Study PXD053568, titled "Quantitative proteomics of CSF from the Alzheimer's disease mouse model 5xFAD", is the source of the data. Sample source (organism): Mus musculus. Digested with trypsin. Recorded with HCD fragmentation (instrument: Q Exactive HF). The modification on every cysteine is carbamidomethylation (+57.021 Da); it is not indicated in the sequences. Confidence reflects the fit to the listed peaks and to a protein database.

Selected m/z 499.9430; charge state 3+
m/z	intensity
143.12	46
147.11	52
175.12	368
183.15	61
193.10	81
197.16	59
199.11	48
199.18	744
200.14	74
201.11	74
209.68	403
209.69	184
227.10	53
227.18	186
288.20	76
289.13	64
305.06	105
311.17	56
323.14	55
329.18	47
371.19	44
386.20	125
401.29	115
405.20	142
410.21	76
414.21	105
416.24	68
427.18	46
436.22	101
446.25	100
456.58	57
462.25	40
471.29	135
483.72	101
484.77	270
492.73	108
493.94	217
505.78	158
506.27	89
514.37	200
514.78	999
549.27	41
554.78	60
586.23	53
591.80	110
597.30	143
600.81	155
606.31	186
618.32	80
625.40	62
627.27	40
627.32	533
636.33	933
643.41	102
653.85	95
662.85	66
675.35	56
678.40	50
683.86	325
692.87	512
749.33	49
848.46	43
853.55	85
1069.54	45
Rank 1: LLAGDHPIELLLR, carrying a calcium ion in place of two protons (+37.947 Da) at an undetermined site
Confidence: fairly confident, 90%
Could also be: none close
Protein: SPARC-like protein 1 (Sparcl1, P70663)
Position in protein: 553-565
Species: Mus musculus
Peak assignments:
m/z 175.12: y1
m/z 288.20: y2
m/z 401.29: y3
m/z 514.37: y4
m/z 643.41: y5
m/z 853.55: y7
m/z 600.81: y10++
m/z 636.33: y11++
m/z 692.87: y12++
m/z 462.25: y12+++
m/z 227.18: b2
m/z 323.14: b6++
m/z 492.73: b9++
m/z 549.27: b10++
m/z 625.40: y5-H2O
m/z 591.80: y10-H2O++
m/z 627.32: y11-H2O++
m/z 683.86: y12-H2O++
m/z 483.72: b9-H2O++
m/z 199.18: a2
m/z 493.94: prec-H2O+++